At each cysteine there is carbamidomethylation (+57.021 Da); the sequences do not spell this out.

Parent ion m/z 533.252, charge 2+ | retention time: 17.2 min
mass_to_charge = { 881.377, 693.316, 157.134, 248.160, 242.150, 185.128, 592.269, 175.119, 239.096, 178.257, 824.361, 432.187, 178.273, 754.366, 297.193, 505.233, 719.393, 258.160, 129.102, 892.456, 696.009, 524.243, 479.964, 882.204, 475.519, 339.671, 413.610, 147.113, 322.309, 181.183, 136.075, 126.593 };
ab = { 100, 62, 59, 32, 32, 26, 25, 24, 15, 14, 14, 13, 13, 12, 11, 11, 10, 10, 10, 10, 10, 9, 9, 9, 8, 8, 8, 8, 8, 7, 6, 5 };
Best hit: ALGMTSSQDR (prob. 99%)
Modified residues: none
Molecular formula: C41H72N14O17S
Share of listed intensity explained: 63%
Bonds covered: 6 of 9
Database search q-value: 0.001
Residues whose order the peaks leave open: A1-L2, S7-D9
Matched peaks:
ion	m/z
y8	881.377
y6	693.316
a2	157.134
b3	242.150
b2	185.128
y5	592.269
y1	175.119
y7	824.361
y8-H2O^2+	432.187
y4	505.233
parent-H2O^2+	524.243

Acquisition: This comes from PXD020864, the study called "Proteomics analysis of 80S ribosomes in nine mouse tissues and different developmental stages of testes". The sample was obtained from Mus musculus. Sample conditions: material: brain; time: adult; extract: 80S ribosome (monosome) proteins. enzyme=trypsin. The fragmentation method was HCD, and the measurements were made on Orbitrap Fusion Lumos.